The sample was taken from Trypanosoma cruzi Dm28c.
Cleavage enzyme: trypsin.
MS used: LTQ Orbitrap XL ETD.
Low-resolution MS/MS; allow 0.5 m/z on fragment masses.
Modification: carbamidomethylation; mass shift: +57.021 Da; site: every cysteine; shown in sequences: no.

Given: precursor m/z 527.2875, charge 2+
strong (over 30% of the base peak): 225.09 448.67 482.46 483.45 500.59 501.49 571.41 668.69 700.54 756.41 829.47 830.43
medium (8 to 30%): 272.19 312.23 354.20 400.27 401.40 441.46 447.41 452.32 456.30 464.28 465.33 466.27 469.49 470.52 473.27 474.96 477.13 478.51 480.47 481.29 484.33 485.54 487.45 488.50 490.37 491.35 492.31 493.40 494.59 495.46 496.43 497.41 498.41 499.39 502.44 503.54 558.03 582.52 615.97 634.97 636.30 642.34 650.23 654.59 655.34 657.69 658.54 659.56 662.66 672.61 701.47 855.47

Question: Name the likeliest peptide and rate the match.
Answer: SHEEAVLLR - 0.98

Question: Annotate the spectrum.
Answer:
225.09,b2
354.20,b3
401.40,y3
483.45,b4 or y4-NH3
500.59,y4
571.41,y5
700.54,y6
701.47,y6 isotope
829.47,y7
830.43,y7 isotope